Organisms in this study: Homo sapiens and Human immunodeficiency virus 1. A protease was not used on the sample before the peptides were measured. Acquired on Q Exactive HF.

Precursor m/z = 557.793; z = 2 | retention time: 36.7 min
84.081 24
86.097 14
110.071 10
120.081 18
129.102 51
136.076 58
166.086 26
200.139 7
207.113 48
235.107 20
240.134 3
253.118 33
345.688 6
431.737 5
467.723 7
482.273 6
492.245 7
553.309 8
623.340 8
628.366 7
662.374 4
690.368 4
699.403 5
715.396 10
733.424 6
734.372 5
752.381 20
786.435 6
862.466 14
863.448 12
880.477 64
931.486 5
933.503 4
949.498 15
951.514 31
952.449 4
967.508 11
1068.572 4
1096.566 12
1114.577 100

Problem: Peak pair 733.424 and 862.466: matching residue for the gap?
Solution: Gap: 129.042 | Match: glutamate (E) | Residue mass: 129.043

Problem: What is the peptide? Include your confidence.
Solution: YAKEKLESF
Conf.: 99%

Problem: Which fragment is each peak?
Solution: {"1114.577": "prec", "880.477": "y7", "136.076": "imm(Y)", "207.113": "a2", "253.118": "y2", "951.514": "y8", "166.086": "y1", "84.081": "imm(K-NH3)", "752.381": "y6", "235.107": "b2", "120.081": "imm(F)", "949.498": "b8", "862.466": "b7", "86.097": "imm(L/I)", "863.448": "y7-NH3", "623.340": "y5", "200.139": "int AK", "492.245": "b4", "733.424": "b6", "931.486": "b8-H2O", "431.737": "b7++", "734.372": "y6-H2O", "933.503": "y8-H2O"}

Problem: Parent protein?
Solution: Protein-L-isoaspartate O-methyltransferase domain-containing protein 1 (PCMTD1, Q96MG8, Homo sapiens), residues 120 to 128.

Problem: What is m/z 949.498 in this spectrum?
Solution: m/z 949.498 corresponds to b8, i.e. the first 8 residues (YAKEKLES), charge 1+.

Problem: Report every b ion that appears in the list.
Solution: b2, b4, b6, b7 and b8.

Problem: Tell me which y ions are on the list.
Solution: y1, y2, y5, y6, y7 and y8.